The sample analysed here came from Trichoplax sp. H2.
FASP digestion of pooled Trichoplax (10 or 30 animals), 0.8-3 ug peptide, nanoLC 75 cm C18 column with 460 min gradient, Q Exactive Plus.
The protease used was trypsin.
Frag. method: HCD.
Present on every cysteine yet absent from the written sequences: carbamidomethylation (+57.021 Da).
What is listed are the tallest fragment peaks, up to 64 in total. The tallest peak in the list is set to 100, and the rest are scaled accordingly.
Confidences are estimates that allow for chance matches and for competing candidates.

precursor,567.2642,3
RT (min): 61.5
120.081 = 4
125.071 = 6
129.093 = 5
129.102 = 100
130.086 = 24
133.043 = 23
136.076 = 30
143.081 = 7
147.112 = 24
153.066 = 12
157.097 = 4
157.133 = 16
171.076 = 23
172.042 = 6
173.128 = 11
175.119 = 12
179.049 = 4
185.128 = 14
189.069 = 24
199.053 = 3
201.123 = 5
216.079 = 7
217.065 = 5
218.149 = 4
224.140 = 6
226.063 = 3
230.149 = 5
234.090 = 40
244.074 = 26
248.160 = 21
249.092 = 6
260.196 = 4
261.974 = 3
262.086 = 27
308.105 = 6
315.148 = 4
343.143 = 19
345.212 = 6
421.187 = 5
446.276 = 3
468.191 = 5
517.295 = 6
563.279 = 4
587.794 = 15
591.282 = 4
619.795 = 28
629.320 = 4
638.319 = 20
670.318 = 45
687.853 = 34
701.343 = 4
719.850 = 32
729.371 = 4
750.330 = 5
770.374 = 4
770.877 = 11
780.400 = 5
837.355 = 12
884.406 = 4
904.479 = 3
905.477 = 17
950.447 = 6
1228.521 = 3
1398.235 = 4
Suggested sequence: CTVTGGPRPDM(+15.99)TYTK (0.99)
Mods: oxidation on M11
Elemental formula: C70H114N20O25S2
Calculated monoisotopic mass: 1698.7705 Da
Intensity explained: 65%
Bonds covered: 7 of 14
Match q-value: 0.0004
Fragment assignments:
120.081 = 4 "?"
125.071 = 6 "?"
129.093 = 5 "?"
129.102 = 100 "y1-H2O"
130.086 = 24 "y1-NH3"
133.043 = 23 "a1"
136.076 = 30 "Y immonium"
143.081 = 7 "?"
147.112 = 24 "y1"
153.066 = 12 "?"
157.097 = 4 "?"
157.133 = 16 "?"
171.076 = 23 "?"
172.042 = 6 "?"
173.128 = 11 "int. TV-CO"
175.119 = 12 "?"
179.049 = 4 "?"
185.128 = 14 "?"
189.069 = 24 "?"
199.053 = 3 "?"
201.123 = 5 "int. TV"
216.079 = 7 "?"
217.065 = 5 "?"
218.149 = 4 "?"
224.140 = 6 "?"
226.063 = 3 "?"
230.149 = 5 "y2-H2O"
234.090 = 40 "a2"
244.074 = 26 "b2-H2O"
248.160 = 21 "y2"
249.092 = 6 "int. M(+15.99)T"
260.196 = 4 "?"
261.974 = 3 "?"
262.086 = 27 "b2"
308.105 = 6 "?"
315.148 = 4 "?"
343.143 = 19 "b3-H2O"
345.212 = 6 "?"
421.187 = 5 "?"
446.276 = 3 "?"
468.191 = 5 "?"
517.295 = 6 "?"
563.279 = 4 "?"
587.794 = 15 "y11-CH4SO++"
591.282 = 4 "y10++"
619.795 = 28 "y11++"
629.320 = 4 "?"
638.319 = 20 "y12-CH4SO++"
670.318 = 45 "y12++"
687.853 = 34 "y13-CH4SO++"
701.343 = 4 "?"
719.850 = 32 "y13++"
729.371 = 4 "?"
750.330 = 5 "?"
770.374 = 4 "y14++"
770.877 = 11 "?"
780.400 = 5 "?"
837.355 = 12 "?"
884.406 = 4 "?"
904.479 = 3 "?"
905.477 = 17 "?"
950.447 = 6 "?"
1228.521 = 3 "?"
1398.235 = 4 "?"